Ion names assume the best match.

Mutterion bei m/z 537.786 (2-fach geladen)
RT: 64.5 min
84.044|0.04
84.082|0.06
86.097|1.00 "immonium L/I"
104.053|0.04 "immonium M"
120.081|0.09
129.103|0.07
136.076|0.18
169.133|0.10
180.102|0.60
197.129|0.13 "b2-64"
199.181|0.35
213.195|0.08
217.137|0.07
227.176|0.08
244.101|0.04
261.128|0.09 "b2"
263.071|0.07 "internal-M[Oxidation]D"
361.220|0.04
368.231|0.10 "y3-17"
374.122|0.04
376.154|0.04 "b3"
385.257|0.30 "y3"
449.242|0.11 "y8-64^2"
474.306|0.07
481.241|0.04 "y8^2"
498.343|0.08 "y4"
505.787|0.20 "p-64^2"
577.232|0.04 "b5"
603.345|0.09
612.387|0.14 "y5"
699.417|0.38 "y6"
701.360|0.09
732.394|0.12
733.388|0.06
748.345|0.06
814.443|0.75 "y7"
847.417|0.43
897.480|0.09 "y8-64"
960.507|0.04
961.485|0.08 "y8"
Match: LM[Oxidation]DSNLPRL
ID confidence: near certain
PTMs: oxidation on M2; Monoisotopic mass: 1073.5539 Da; Explained intensity: 57%; Backbone bonds with an ion: 6 of 8; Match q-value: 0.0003; Protein's organism: Homo sapiens; Precursor neutral mass: 1073.557 Da; Order not shown by the fragments: P7-L9

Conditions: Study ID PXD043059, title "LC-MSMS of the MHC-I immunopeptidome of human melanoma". Origin (species): Homo sapiens. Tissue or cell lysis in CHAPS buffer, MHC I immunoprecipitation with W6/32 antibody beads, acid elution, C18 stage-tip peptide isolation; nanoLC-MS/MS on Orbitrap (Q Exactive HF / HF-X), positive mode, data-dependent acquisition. The sample: extract: MHC class I immunoprecipitated peptides. Protease: none.